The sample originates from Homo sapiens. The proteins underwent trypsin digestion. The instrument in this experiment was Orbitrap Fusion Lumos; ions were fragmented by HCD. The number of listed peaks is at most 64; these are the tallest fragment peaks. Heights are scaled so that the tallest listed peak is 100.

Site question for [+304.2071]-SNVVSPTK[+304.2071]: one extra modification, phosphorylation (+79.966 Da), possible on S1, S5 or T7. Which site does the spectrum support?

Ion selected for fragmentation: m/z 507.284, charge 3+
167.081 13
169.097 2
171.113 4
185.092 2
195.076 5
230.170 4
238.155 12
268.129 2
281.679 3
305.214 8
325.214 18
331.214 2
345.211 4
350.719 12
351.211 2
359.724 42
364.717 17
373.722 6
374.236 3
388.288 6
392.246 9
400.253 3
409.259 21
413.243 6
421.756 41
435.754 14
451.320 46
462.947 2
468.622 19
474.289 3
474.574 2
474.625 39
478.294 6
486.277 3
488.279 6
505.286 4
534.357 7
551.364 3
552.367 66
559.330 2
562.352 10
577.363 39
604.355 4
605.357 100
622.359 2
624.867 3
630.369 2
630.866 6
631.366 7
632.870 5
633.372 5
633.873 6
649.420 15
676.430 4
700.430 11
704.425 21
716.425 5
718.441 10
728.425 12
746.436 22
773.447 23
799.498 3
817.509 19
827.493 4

What is seen for y3 2+ at 325.214, y2 at 552.367 and y3 at 649.420 fits S5 and does not fit T7. Putting the modification on S5 matches b1 at 392.246, b3 at 605.357 and b4 at 704.425; putting it on S1 does not. The position is S5, as in [+304.2071]-SNVVS[+79.9663]PTK[+304.2071].

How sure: 0.99
Annotation:
m/z 451.320: y1 +K[+304.2071]
m/z 552.367: y2 +T
m/z 649.420: y3 +P
m/z 325.214: y3 2+
m/z 392.246: b1 +[+304.2071]-S
m/z 605.357: b3 +NV
m/z 704.425: b4 +V
m/z 534.357: y2-H2O
m/z 718.441: y4-H3PO4
m/z 359.724: y4-H3PO4 2+
m/z 817.509: y5-H3PO4
m/z 409.259: y5-H3PO4 2+
m/z 488.279: b2-H2O
m/z 773.447: b5-H3PO4
m/z 478.294: a2
m/z 577.363: a3
m/z 676.430: a4
m/z 474.625: precursor-H3PO4 3+
m/z 305.214: tag ion